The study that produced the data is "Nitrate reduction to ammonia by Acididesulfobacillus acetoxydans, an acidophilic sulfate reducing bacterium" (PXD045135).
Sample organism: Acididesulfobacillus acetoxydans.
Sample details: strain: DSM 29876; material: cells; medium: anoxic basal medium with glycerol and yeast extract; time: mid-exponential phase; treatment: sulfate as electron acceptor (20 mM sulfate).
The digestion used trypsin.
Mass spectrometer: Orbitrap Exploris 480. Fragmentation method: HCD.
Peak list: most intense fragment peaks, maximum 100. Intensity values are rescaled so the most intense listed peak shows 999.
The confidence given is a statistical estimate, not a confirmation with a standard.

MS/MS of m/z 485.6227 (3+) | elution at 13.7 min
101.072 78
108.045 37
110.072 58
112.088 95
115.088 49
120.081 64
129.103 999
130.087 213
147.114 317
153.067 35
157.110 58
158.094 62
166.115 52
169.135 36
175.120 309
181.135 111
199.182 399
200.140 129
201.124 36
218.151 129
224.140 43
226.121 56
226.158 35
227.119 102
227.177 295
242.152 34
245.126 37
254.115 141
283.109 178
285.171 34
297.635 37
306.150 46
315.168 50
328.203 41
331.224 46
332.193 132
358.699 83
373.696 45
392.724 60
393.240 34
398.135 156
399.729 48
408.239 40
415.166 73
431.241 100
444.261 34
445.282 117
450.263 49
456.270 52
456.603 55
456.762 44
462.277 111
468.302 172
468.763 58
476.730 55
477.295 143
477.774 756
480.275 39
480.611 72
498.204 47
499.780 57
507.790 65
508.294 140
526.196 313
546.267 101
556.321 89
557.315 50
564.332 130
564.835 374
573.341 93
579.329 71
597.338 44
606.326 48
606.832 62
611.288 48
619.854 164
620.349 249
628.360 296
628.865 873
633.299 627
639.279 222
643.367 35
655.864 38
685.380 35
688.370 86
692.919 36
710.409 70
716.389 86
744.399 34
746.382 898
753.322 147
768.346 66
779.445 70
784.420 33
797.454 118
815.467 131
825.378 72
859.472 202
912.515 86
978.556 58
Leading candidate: AKQIQALELERR [90%]
PTMs: none
Chemical formula: C62H111N21O19
Theoretical neutral mass: 1453.8365 Da
Source protein: 3-isopropylmalate dehydratase (DEACI_0558, A0A8S0XX40)
Species: Acididesulfobacillus acetoxydans
Residues the ladder does not order: A1-K2, L7-E8, L9-E10
Assigned peaks:
* 101.07 = Imm-Q
* 112.09 = Imm-R-NH3
* 157.11 = y_1-H2O
* 158.09 = y_1-NH3
* 166.12 = y_2++
* 175.12 = y_1
* 200.14 = b_2
* 285.17 = b_5++
* 328.20 = b_3
* 331.22 = y_2
* 399.73 = y_6-NH3++
* 408.24 = y_6++
* 507.79 = y_8++
* 556.32 = y_4-NH3
* 564.33 = y_9++
* 573.34 = y_4
* 619.85 = y_10-NH3++
* 628.36 = y_10++
* 797.45 = y_6-H2O
* 815.47 = y_6
* 978.56 = b_9-NH3